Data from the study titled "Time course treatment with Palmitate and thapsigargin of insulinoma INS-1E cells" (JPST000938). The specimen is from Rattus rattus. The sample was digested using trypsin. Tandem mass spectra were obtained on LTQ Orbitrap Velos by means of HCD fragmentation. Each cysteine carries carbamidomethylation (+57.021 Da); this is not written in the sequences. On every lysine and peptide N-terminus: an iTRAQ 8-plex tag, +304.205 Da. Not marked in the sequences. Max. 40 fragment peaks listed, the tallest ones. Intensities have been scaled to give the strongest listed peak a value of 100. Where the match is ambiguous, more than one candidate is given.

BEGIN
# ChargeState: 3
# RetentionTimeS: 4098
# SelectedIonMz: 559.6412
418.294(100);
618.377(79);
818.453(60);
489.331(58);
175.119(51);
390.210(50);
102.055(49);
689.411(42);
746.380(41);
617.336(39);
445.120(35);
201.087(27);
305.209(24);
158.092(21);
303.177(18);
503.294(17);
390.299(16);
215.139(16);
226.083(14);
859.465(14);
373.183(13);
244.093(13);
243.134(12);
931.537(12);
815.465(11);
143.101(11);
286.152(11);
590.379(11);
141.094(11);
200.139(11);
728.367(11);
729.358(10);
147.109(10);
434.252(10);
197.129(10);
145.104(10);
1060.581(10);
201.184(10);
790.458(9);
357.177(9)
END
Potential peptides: {"IAEAEIENLSGAR": "99%"}
Elemental formula: C64[13C]7H121N20[15N]O25
Error: -1.8 ppm
Neutral mass: 1675.902 Da
Fragment assignments: y1 (175.119) | y3 (303.177) | y4 (390.210) | y5 (503.294) | y6 (617.336) | y7 (746.380) | y8 (859.465) | b1 (418.294) | b2 (489.331) | b3 (618.377) | b4 (689.411) | b5 (818.453) | b6 (931.537) | b7 (1060.581) | y1-NH3 (158.092) | y3-NH3 (286.152) | y4-NH3 (373.183) | y7-H2O (728.367) | y7-NH3 (729.358) | a1 (390.299) | a3 (590.379) | a5 (790.458) | AE internal (201.087) | EI-CO internal (215.139) | EN-H2O internal (226.083) | EI internal (243.134) | EN internal (244.093) | IEN internal (357.177) | immonium E (102.055) | intact tag (305.209)